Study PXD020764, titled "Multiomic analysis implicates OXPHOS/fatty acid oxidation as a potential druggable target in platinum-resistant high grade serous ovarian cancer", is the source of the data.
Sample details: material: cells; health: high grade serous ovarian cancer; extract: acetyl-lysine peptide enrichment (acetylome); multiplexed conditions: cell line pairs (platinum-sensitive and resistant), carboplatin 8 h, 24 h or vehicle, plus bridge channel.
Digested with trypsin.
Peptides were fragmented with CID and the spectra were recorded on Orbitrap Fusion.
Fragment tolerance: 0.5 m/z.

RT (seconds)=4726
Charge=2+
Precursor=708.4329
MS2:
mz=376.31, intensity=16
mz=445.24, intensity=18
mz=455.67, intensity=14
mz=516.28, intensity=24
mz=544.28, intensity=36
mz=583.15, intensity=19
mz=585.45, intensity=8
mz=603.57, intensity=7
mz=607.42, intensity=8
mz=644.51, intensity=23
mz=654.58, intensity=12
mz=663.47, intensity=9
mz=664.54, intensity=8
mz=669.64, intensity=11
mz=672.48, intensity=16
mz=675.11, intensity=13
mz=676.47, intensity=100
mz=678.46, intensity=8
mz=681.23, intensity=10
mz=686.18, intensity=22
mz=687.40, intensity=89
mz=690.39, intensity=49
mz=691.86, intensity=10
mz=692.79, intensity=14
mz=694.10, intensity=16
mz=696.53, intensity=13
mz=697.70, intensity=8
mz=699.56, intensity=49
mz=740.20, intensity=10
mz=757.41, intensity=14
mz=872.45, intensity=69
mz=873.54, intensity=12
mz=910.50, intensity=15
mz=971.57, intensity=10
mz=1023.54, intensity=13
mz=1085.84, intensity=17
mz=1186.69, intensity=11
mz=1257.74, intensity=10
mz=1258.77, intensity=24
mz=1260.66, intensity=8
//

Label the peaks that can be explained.
b2 445.24 | a3 516.28 | b3 544.28 | y5 676.47 | p-H2O++ 699.56 | y6-H2O 757.41 | y7 872.45 | y7 13C 873.54 | b6 910.50 | y8 971.57 | b7 1023.54

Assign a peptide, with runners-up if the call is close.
{"(tmt)-TNVPVK(ac)LFAR": "confident, 99%"}